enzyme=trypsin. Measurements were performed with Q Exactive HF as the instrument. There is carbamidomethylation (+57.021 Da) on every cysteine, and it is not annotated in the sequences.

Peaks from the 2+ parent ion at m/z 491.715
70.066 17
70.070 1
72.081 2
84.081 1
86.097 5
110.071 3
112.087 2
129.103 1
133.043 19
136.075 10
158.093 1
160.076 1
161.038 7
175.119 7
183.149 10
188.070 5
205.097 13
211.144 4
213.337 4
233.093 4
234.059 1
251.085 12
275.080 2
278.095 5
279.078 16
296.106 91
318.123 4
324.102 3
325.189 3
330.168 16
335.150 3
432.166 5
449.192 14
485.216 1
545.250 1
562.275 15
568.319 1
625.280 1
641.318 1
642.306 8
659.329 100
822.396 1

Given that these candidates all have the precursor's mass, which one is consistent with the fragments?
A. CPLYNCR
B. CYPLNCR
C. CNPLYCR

Final answer: B, CYPLNCR. Series b and y, matched ions: 4 for A, 8 for B and 5 for C.

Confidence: secure, 99%
Fragment matches: imm P at 70.066; imm L/I at 86.097; imm R-NH3 at 112.087; a1 at 133.043; imm Y at 136.075; y1-NH3 at 158.093; y1 at 175.119; PL-CO internal at 183.149; PL internal at 211.144; NC internal at 275.080; a2 at 296.106; y2-NH3 at 318.123; b2 at 324.102; PLN internal at 325.189; y5++ at 330.168; y2 at 335.150; y3-NH3 at 432.166; y3 at 449.192; PLNC internal at 485.216; y4-NH3 at 545.250; y4 at 562.275; y5-NH3 at 642.306; y5 at 659.329; y6 at 822.396